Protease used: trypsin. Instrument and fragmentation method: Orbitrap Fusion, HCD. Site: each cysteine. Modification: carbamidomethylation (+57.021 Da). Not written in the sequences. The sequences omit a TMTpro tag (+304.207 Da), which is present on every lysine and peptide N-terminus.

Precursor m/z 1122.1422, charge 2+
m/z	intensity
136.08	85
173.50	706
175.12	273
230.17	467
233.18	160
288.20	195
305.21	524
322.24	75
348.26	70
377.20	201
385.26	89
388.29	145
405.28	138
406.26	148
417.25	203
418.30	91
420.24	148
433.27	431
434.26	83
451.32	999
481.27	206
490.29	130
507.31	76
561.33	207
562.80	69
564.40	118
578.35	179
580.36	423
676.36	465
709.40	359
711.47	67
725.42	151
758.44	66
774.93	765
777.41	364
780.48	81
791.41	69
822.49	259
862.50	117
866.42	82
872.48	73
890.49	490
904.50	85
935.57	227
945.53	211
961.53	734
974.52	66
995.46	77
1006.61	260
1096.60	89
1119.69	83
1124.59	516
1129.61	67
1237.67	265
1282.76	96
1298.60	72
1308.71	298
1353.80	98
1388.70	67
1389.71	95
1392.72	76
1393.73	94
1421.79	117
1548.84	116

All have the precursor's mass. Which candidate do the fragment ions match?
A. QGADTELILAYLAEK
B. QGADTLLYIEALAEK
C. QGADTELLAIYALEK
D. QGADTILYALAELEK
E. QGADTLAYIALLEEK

QGADTLAYIALLEEK, labeled E. Count the b and y ions that match: 7 for A, 9 for B, 7 for C, 13 for D and 20 for E.

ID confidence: 0.99
Peak annotations: imm. Y = 136.08, tag ion = 305.21, a1 = 405.28, b1 = 433.27, y1 = 451.32, b2 = 490.29, b3 = 561.33, y2 = 580.36, b4 = 676.36, y3 = 709.40, b5 = 777.41, y4 = 822.49, a6 = 862.50, b6-18 = 872.48, b6 = 890.49, y5 = 935.57, b7 = 961.53, y6 = 1006.61, a8 = 1096.60, y7 = 1119.69, b8 = 1124.59, b9 = 1237.67, y8 = 1282.76, b10 = 1308.71, y9 = 1353.80, b11 = 1421.79